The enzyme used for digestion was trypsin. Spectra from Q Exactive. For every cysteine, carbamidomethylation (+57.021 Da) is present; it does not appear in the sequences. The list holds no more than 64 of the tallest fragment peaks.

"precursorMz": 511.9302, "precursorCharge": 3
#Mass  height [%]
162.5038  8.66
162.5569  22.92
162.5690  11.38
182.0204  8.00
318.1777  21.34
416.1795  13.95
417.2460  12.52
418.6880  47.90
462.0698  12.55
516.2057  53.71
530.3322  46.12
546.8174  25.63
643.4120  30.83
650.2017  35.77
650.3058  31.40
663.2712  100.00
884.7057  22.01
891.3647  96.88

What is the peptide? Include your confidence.
1) DRDEFPMILVGNK | almost certain

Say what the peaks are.
y3 318.18
y4 417.25
b4 516.21
y5 530.33
y6 643.41
b5 663.27
b7 891.36

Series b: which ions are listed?
b4, b5 and b7.

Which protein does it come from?
Ras-related protein R-Ras2 (LOC113052020, A0A6P6KIB6, Carassius auratus), residues 114 to 126.